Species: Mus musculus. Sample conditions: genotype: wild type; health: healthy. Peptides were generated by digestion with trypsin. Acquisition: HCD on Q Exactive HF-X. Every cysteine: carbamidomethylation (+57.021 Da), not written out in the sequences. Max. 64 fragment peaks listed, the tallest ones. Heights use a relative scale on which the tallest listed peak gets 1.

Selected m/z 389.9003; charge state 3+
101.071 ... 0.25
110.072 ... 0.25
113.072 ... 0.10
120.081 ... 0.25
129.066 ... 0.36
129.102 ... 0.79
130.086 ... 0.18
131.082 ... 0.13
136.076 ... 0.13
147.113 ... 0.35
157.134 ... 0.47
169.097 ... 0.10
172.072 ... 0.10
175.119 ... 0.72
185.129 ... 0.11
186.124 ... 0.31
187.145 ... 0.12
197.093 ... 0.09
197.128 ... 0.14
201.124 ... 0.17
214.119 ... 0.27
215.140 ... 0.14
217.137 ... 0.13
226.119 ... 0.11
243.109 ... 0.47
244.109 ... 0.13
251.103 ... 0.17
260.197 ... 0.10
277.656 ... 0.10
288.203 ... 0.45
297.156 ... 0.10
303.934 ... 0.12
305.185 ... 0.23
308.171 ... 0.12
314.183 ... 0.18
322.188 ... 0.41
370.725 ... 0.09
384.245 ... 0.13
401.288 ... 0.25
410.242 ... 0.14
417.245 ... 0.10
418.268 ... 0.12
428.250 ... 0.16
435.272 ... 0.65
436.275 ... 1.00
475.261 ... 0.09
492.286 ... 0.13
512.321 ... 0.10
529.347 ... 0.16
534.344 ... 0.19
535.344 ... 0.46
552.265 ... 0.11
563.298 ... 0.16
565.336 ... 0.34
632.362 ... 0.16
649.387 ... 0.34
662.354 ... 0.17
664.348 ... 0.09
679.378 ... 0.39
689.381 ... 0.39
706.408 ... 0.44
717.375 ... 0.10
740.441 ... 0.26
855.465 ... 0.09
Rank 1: ALKDPNQLIR [99%]
Modified residues: none
Elemental formula: C51H90N16O15
Precursor error: +1.6 ppm
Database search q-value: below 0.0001
Species: Mus musculus
Precursor neutral mass: 1166.679 Da
Residues whose order the peaks leave open: A1-L2, P5-N6
Fragment annotation: 175.119 y1 | 157.134 a2 | 288.203 y2 | 740.441 y6 | 401.288 y3 | 101.071 Q immonium | 428.250 b4 | 529.347 y4 | 410.242 b4-H2O | 492.286 y8 2+ | 185.129 b2 | 512.321 y4-NH3 | 370.725 y6 2+ | 855.465 y7